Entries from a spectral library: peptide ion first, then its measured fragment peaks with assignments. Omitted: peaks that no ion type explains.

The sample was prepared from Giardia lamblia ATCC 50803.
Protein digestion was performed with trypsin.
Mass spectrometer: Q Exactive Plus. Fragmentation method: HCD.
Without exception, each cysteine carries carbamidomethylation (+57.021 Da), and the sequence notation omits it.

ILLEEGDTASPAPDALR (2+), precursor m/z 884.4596
x: 175.119; height: 22; ion: y1,
x: 199.181; height: 45; ion: a2,
x: 215.139; height: 22; ion: internal LE-28,
x: 217.082; height: 13; ion: internal DT,
x: 227.175; height: 94; ion: b2,
x: 243.134; height: 31; ion: internal LE,
x: 259.092; height: 10; ion: internal EE,
x: 340.259; height: 23; ion: b3,
x: 356.220; height: 18; ion: internal LLE,
x: 359.239; height: 22; ion: y3,
x: 372.178; height: 21; ion: internal LEE,
x: 441.305; height: 9; ion: a4,
x: 469.302; height: 12; ion: b4,
x: 485.261; height: 18; ion: internal LLEE,
x: 571.320; height: 37; ion: y5,
x: 739.410; height: 100; ion: y7,
x: 826.441; height: 83; ion: y8,
x: 897.480; height: 48; ion: y9,
x: 998.527; height: 46; ion: y10,
x: 1113.552; height: 23; ion: y11,
x: 1170.575; height: 68; ion: y12,
x: 1281.604; height: 10; ion: y13-18,
x: 1299.617; height: 45; ion: y13,
x: 1410.641; height: 12; ion: y14-18,
x: 1428.658; height: 33; ion: y14,
x: 1541.736; height: 19; ion: y15
Assignment confidence: near certain

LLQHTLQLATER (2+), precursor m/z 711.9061
x: 101.071; height: 100; ion: immonium Q,
x: 102.055; height: 8; ion: immonium E,
x: 110.072; height: 32; ion: immonium H,
x: 175.119; height: 24; ion: y1,
x: 199.180; height: 17; ion: a2,
x: 227.175; height: 9; ion: b2,
x: 287.135; height: 13; ion: y2-17,
x: 476.246; height: 8; ion: y4,
x: 525.787; height: 11; ion: y9-18^2+,
x: 534.792; height: 18; ion: y9^2+,
x: 589.338; height: 9; ion: y5,
x: 589.819; height: 17; ion: y10-18^2+,
x: 590.321; height: 18; ion: y10-17^2+,
x: 655.368; height: 7; ion: y11^2+,
x: 702.907; height: 12; ion: parent-18^2+,
x: 703.403; height: 12; ion: parent-17^2+,
x: 717.394; height: 12; ion: y6,
x: 830.477; height: 17; ion: y7,
x: 931.520; height: 26; ion: y8,
x: 1068.583; height: 24; ion: y9,
x: 1196.653; height: 6; ion: y10
Assignment confidence: near certain

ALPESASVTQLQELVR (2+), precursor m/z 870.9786
x: 157.133; height: 23; ion: a2,
x: 173.128; height: 12; ion: internal VT-28,
x: 175.119; height: 36; ion: y1,
x: 185.129; height: 7; ion: b2,
x: 199.108; height: 40; ion: internal PE-28,
x: 201.124; height: 18; ion: internal VT,
x: 215.139; height: 6; ion: internal EL-28,
x: 227.103; height: 70; ion: internal PE,
x: 243.133; height: 7; ion: internal EL,
x: 274.187; height: 7; ion: y2,
x: 296.124; height: 6; ion: internal PES-18,
x: 314.135; height: 31; ion: internal PES,
x: 385.169; height: 21; ion: internal PESA,
x: 387.271; height: 19; ion: y3,
x: 472.204; height: 13; ion: internal PESAS,
x: 516.311; height: 15; ion: y4,
x: 644.378; height: 21; ion: y5,
x: 757.459; height: 27; ion: y6,
x: 769.910; height: 24; ion: y14-18^2+,
x: 770.410; height: 25; ion: y14-17^2+,
x: 778.917; height: 78; ion: y14^2+,
x: 885.518; height: 26; ion: y7,
x: 986.564; height: 100; ion: y8,
x: 1085.640; height: 32; ion: y9,
x: 1172.667; height: 70; ion: y10,
x: 1243.698; height: 31; ion: y11,
x: 1330.738; height: 47; ion: y12,
x: 1459.785; height: 6; ion: y13,
x: 1556.829; height: 19; ion: y14
Assignment confidence: near certain

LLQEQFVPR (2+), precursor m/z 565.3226
x: 84.045; height: 9; ion: immonium E-18,
x: 86.097; height: 100; ion: immonium L/I,
x: 101.071; height: 21; ion: immonium Q,
x: 102.056; height: 3; ion: immonium E,
x: 120.081; height: 9; ion: immonium F,
x: 175.119; height: 10; ion: y1,
x: 199.180; height: 52; ion: a2,
x: 227.175; height: 19; ion: b2,
x: 240.097; height: 2; ion: internal QE-18,
x: 242.150; height: 4; ion: internal LQ,
x: 255.144; height: 4; ion: y2-17,
x: 258.108; height: 5; ion: internal QE,
x: 272.172; height: 32; ion: y2,
x: 355.235; height: 4; ion: b3,
x: 371.240; height: 10; ion: y3,
x: 386.167; height: 2; ion: internal QEQ,
x: 443.232; height: 21; ion: y7-18^2+,
x: 518.310; height: 12; ion: y4,
x: 629.341; height: 2; ion: y5-17,
x: 646.367; height: 14; ion: y5,
x: 741.385; height: 2; ion: b6-18,
x: 775.409; height: 24; ion: y6,
x: 886.448; height: 8; ion: y7-17,
x: 903.468; height: 29; ion: y7,
x: 1016.543; height: 2; ion: y8
Assignment confidence: near certain